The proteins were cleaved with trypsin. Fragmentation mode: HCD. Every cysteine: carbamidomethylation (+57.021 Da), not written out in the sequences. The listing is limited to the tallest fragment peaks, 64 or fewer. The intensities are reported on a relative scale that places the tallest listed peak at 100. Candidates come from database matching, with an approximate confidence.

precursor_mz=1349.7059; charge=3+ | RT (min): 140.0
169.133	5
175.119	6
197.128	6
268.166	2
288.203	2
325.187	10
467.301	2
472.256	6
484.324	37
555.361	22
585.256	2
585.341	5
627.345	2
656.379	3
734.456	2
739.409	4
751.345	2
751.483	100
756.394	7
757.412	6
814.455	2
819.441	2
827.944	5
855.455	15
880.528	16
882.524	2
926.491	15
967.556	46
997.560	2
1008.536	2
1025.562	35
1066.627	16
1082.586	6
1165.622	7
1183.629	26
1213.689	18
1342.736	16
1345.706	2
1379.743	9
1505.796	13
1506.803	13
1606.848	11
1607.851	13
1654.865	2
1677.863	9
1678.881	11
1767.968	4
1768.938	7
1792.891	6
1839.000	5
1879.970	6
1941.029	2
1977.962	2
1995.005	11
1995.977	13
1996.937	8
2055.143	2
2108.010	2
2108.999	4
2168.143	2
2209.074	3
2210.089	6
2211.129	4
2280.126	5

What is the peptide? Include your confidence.
KLQGAEEVAVGTPVQFLATLDSDATYEFVSEPVAPVIR (99%)

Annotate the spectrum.
y1 175.119; y2 288.203; y4 484.324; y5 555.361; y7 751.483; y8 880.528; y9 967.556; y10 1066.627; y11 1213.689; y12 1342.736; y13 1505.796; y14 1606.848; y15 1677.863; y16 1792.891; y20 2209.074; y21 2280.126; b6 627.345; b7 756.394; b8 855.455; b9 926.491; b10 1025.562; b11 1082.586; b12 1183.629; b14 1379.743; b16 1654.865; b16^2 827.944; b17 1767.968; b18 1839.000; b21 2168.143; y4-17 467.301; y7-17 734.456; y18-17 1977.962; b10-17 1008.536; b12-18 1165.622; int. PV-28 169.133; int. PV 197.128; int. PVA 268.166; int. PVQ 325.187; int. PVQF 472.256; int. PVQFL 585.341; int. PVQFLA 656.379; y13+i 1506.803; y14+i 1607.851; y15+i 1678.881; y20+i 2210.089